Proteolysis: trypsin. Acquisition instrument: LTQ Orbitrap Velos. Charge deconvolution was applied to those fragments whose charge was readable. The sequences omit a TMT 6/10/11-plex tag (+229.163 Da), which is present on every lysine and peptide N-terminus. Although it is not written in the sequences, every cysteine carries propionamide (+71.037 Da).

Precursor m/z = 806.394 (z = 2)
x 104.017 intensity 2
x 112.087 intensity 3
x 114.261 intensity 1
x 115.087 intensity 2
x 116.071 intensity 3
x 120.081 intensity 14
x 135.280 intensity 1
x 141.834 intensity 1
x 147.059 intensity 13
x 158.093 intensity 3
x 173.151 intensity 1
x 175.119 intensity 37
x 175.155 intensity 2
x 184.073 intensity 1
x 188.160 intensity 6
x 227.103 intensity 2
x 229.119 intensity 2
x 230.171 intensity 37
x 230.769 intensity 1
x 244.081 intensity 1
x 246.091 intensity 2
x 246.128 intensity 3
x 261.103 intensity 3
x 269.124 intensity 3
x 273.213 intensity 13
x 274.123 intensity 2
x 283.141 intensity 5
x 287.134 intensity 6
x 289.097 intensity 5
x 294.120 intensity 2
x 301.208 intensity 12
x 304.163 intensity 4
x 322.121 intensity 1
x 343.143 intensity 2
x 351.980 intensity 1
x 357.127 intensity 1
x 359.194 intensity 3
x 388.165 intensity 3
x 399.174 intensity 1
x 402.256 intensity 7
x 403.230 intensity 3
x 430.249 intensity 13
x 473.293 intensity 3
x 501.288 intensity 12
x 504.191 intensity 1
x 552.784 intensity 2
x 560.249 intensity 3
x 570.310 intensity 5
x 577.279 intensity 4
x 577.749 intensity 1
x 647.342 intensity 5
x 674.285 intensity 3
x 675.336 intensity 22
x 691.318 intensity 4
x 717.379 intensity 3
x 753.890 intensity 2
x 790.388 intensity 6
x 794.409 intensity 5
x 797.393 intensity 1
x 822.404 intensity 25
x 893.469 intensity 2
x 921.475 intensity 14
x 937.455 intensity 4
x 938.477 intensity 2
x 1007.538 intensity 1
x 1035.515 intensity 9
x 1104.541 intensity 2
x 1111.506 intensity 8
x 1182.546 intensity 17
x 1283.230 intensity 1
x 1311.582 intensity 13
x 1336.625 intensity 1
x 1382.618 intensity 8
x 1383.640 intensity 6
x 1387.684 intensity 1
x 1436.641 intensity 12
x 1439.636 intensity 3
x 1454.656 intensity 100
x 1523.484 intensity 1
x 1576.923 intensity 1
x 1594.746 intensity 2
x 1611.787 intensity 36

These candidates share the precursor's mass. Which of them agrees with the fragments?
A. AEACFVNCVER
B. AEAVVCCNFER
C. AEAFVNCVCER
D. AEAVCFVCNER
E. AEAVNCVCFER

A

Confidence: 0.99
Peak identities:
m/z 175.119: y1
m/z 304.163: y2
m/z 403.230: y3
m/z 577.279: y4
m/z 691.318: y5
m/z 790.388: y6
m/z 937.455: y7
m/z 1111.506: y8
m/z 1182.546: y9
m/z 1311.582: y10
m/z 301.208: b1
m/z 430.249: b2
m/z 501.288: b3
m/z 675.336: b4
m/z 822.404: b5
m/z 921.475: b6
m/z 1035.515: b7
m/z 158.093: y1-NH3
m/z 287.134: y2-NH3
m/z 560.249: y4-NH3
m/z 273.213: a1
m/z 402.256: a2
m/z 473.293: a3
m/z 647.342: a4
m/z 794.409: a5
m/z 797.393: prec-H2O++
m/z 1611.787: prec
m/z 229.119: internal VE
m/z 246.091: internal AC
m/z 246.128: internal CV-CO
m/z 261.103: internal NC-CO
m/z 274.123: internal CV
m/z 289.097: internal NC
m/z 322.121: internal CF
m/z 388.165: internal VNC
m/z 112.087: imm R-NH3
m/z 120.081: imm F
m/z 230.171: cleaved tag